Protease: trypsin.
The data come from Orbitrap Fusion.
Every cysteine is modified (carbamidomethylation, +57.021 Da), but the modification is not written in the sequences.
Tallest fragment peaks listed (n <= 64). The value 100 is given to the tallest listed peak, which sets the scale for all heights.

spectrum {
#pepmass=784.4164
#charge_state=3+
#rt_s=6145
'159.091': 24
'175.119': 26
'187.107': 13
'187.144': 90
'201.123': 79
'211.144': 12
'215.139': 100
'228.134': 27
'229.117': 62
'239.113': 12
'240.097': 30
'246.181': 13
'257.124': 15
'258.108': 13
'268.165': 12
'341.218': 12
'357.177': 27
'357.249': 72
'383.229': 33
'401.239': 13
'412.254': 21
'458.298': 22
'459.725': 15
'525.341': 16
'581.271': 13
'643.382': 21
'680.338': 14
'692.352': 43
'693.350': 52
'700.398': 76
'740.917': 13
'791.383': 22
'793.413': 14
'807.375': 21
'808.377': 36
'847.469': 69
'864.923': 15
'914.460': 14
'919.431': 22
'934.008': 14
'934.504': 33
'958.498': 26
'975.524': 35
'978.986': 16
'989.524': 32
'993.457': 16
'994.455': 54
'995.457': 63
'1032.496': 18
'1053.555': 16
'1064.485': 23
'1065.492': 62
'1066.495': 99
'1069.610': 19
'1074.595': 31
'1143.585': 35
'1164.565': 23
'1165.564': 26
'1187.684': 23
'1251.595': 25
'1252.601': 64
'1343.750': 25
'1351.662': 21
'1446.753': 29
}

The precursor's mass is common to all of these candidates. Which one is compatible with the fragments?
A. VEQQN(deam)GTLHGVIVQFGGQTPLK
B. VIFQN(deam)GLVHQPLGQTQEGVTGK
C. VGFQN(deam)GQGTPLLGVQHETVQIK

Candidate A. Counting the matched b and y ions gives 14 for A, 0 for B and 0 for C.

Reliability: fairly confident
Fragment annotation:
| m/z | ion |
|---|---|
| 201.123 | a2 |
| 229.117 | b2 |
| 341.218 | internal IVQ |
| 357.177 | b3 |
| 357.249 | y3 |
| 458.298 | y4 |
| 643.382 | y6 |
| 700.398 | y7 |
| 740.917 | y14(2+) |
| 847.469 | y8 |
| 934.008 | y18(2+) |
| 958.498 | y9-NH3 |
| 975.524 | y9 |
| 989.524 | y19-NH3(2+) |
| 1053.555 | y20-NH3(2+) |
| 1065.492 | b10 |
| 1074.595 | y10 |
| 1164.565 | b11 |
| 1165.564 | b11+i |
| 1187.684 | y11 |